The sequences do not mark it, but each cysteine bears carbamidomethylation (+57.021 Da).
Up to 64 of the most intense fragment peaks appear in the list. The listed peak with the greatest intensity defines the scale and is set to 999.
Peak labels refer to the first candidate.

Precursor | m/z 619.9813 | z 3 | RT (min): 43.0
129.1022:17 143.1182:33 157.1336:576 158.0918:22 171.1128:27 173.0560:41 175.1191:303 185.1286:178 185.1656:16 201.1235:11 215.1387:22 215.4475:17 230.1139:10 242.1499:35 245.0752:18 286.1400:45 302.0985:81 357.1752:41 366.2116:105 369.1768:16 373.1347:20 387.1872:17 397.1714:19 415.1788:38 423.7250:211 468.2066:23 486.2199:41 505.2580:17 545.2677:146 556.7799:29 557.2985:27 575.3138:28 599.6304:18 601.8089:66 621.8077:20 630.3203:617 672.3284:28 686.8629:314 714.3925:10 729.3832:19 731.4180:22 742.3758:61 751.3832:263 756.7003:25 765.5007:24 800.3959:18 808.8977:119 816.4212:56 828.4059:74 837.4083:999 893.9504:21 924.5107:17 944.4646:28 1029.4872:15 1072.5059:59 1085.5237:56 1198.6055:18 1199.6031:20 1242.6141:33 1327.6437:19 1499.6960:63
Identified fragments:
internal LG-CO	143.12
a2	157.13
y1-NH3	158.09
internal LG	171.11
internal GD	173.06
y1	175.12
b2	185.13
internal TL	215.14
b3	242.15
internal DE	245.08
internal LGD	286.14
internal GDE	302.10
b4	357.18
y6(2+)	366.21
y7(2+)	423.73
b5-H2O	468.21
b5	486.22
y10(2+)	545.27
y5-H2O	557.30
y5	575.31
y11(2+)	601.81
y12-NH3(2+)	621.81
y12(2+)	630.32
y13(2+)	686.86
y6-NH3	714.39
y6	731.42
y14-H2O(2+)	742.38
y14(2+)	751.38
y15(2+)	808.90
y16-H2O(2+)	828.41
y16(2+)	837.41
y17(2+)	893.95
y10-NH3	1072.51
y12-NH3	1242.61
Proposed peptide: ALGDEIGLGADDRATLDR
Estimated probability: 99%
Not ruled out: none in contention
Molecular formula: C76H128N24O30
Theoretical neutral mass: 1856.9228 Da
Explained intensity: 88%
Backbone bonds with an ion: 12 of 17
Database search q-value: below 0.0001
From protein: Multifunctional fusion protein (glyQS, Q0RP65)
Measured neutral mass: 1856.922 Da

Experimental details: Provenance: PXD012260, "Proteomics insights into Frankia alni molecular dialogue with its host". This sample is of Frankia alni ACN14a origin. The digestion used trypsin. The instrument in this experiment was Q Exactive.